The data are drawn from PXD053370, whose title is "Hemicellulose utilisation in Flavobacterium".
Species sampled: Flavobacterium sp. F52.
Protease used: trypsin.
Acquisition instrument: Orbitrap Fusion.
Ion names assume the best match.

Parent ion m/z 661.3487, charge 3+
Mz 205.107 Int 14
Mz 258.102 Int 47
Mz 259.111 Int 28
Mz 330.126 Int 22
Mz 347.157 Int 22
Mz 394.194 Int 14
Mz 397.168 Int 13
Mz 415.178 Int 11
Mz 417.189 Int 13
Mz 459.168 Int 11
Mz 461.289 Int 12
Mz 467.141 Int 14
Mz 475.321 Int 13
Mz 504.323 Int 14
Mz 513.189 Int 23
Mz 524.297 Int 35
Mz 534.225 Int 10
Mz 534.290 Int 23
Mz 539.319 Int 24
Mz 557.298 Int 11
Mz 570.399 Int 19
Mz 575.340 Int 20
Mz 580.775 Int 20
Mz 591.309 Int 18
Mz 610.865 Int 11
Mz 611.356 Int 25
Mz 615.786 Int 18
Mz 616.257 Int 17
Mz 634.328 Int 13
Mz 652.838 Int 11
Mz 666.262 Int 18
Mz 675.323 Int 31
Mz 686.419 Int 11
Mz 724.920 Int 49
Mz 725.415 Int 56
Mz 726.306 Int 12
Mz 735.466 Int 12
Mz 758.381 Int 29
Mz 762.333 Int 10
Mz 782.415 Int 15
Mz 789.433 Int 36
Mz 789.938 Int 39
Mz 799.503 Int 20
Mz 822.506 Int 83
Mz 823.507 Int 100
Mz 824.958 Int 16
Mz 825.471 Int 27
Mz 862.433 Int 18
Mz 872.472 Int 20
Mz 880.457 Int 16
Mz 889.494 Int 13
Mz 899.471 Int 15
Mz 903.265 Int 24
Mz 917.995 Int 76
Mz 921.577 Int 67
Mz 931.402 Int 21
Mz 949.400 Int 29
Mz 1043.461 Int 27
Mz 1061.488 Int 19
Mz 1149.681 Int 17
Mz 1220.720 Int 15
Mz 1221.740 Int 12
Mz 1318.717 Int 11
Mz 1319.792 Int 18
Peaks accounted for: y_4 = 475.321; y_6 +FL = 735.466; y_7 +S = 822.506; y_8 +V = 921.577; y_8 2+ = 461.289; y_10 +DL = 1149.681; y_10 2+ = 575.340; y_11 +A = 1220.720; y_11 2+ = 610.865; y_12 +V = 1319.792; y_13 2+ +E = 724.920; y_14 2+ +E = 789.433; y_15 2+ +A = 824.958; y_16 2+ +E = 889.494; y_17 2+ +G = 917.995; b_5 = 534.225; b_7 +EV = 762.333; b_10 +ADL = 1061.488; y_5-H2O = 570.399; b_10-H2O = 1043.461; internal-EAE = 330.126; internal-EVAD = 415.178; internal-EAEE = 459.168; y_13 2+ M+1 = 725.415; y_14 2+ M+1 = 789.938
Peptide: FGEAEEVADLVSFLISKK - 90%
Modified residues: none; Precursor mass error: -8.3 ppm; Share of listed intensity explained: 45%; Measured neutral mass: 1981.024 Da; Residues the ladder does not order: D9-L10, F13-L14, I15-K18